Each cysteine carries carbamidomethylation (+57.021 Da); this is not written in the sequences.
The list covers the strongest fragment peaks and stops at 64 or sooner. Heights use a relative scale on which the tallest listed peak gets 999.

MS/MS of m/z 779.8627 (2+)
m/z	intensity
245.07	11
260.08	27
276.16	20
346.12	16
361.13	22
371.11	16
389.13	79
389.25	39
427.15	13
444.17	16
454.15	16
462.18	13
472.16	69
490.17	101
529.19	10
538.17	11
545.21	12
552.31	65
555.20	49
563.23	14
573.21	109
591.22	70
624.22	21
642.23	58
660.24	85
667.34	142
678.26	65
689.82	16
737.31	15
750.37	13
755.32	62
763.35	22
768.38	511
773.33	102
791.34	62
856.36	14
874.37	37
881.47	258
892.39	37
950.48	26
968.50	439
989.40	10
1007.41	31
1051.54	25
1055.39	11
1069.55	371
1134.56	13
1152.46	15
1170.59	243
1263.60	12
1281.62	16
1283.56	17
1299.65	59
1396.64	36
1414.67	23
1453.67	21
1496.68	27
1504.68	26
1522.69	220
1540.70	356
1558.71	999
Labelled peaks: {"245.07": "internal-DE", "260.08": "b3", "276.16": "y2", "346.12": "internal-DET", "361.13": "a4", "371.11": "b4-H2O", "389.13": "b4", "389.25": "y3", "462.18": "a5", "472.16": "b5-H2O", "490.17": "b5", "552.31": "y4", "563.23": "a6", "573.21": "b6-H2O", "591.22": "b6", "660.24": "b7-H2O", "667.34": "y5", "678.26": "b7", "750.37": "y6-H2O", "763.35": "a8", "768.38": "y6", "773.33": "b8-H2O", "791.34": "b8", "874.37": "b9-H2O", "881.47": "y7", "892.39": "b9", "950.48": "y8-H2O", "968.50": "y8", "989.40": "b10-H2O", "1007.41": "b10", "1051.54": "y9-H2O", "1069.55": "y9", "1152.46": "b11-H2O", "1170.59": "y10", "1281.62": "y11-H2O", "1283.56": "b12", "1299.65": "y11", "1396.64": "y12-H2O", "1414.67": "y12", "1453.67": "y13-H2O", "1558.71": "prec"}
Proposed peptide: SGDETTSLTDYITR
Estimated probability: 0.99
Not ruled out: none
Mass error: -3.2 ppm
Cleavages seen: 11 of 13
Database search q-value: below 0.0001
From protein: Histidine kinase/HSP90-like ATPase domain-containing protein (PDIGIT_LOCUS8746, A0A9W4XS87)
Position in protein: 444-457
Species: Periconia digitata
Measured neutral mass: 1557.711 Da
Order taken from the database: S1-G2, T13-R14

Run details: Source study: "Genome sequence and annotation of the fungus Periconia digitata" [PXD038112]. In terms of species, the sample is from Periconia digitata. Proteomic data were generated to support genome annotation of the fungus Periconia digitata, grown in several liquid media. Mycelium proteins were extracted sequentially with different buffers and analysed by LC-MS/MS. Sample conditions: strain: Y3 (CNCM I-4278); material: mycelium. The sample was digested using trypsin. Which instrument? timsTOF Pro.